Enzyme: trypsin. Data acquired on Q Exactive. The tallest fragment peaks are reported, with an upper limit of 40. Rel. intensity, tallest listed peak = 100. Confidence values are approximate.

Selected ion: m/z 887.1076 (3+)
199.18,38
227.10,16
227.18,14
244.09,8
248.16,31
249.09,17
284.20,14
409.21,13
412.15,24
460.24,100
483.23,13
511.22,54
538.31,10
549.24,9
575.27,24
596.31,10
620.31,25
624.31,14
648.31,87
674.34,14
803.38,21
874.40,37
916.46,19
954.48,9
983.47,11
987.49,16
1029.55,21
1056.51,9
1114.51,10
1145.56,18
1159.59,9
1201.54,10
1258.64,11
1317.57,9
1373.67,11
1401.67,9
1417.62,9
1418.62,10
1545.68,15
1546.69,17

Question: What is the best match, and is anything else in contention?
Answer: RDNYVPEISALDQELIEVDPDTK, 0.99

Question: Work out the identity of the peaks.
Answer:
| m/z | ion |
|---|---|
| 199.18 | internal LI-28 |
| 227.10 | internal PE |
| 227.18 | internal LI |
| 244.09 | internal DQ |
| 248.16 | y2 |
| 460.24 | y4 |
| 549.24 | b4 |
| 575.27 | y5 |
| 620.31 | a5 |
| 648.31 | b5 |
| 674.34 | y6 |
| 803.38 | y7 |
| 874.40 | b7 |
| 916.46 | y8 |
| 987.49 | b8 |
| 1029.55 | y9 |
| 1056.51 | b9-18 |
| 1145.56 | b10 |
| 1258.64 | b11 |
| 1373.67 | b12 |
| 1401.67 | y12 |

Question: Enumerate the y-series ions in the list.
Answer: y2, y4, y5, y6, y7, y8, y9 and y12.

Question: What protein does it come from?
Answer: Small ribosomal subunit protein eS17 (LOC127351145, A0A8C4I140), residues 83 to 105.

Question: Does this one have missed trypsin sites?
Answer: The number of missed sites is 1: after R1.

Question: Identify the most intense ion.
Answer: Ion: y4. m/z: 460.24. Corresponds to the last 4 residues (PDTK), charge 1+.